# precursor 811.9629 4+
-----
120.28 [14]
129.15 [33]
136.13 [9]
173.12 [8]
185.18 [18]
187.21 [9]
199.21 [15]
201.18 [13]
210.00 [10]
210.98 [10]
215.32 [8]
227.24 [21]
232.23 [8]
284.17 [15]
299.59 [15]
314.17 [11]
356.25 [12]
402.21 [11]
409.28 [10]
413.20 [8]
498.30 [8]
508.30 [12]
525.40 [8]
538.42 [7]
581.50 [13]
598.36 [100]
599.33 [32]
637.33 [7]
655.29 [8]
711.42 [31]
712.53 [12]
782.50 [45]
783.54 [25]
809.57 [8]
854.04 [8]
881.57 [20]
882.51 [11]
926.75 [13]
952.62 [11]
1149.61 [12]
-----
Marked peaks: 232.23 [y2 +GR], 402.21 [y4 +AV], 598.36 [y6 +PV], 711.42 [y7 +L], 356.25 [y7++], 952.62 [y10 +AVA], 227.24 [b2 +LL], 314.17 [y3-NH3], 409.28 [b4-H2O], 508.30 [b5-H2O], 199.21 [a2], 498.30 [a5], 782.50 [y8 or b8], 881.57 [y9 or b9], 599.33 [y6 isotope], 712.53 [y7 isotope]
Peptide call: LLVTVAGQVVSLAQGQQVTVDGEAVALPVAVGR
Certainty: highly likely
Other possibilities: nothing close
Elemental formula: C143H246N40O45
Error: +1.1 ppm
Intensity explained: 55%
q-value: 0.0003
Protein: IgGFc-binding protein (FCGBP, Q9Y6R7)
Residues: 4910-4942
Measured neutral mass: 3243.822 Da

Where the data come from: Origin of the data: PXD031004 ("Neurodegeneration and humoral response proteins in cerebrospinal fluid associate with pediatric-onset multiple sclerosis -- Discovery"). This sample is of Homo sapiens origin. Experimental condition: material: cerebrospinal fluid; time: first demyelinating attack. Proteins were cut into peptides with trypsin. Spectra were acquired on Orbitrap Fusion. Fragment tolerance: 0.5 m/z.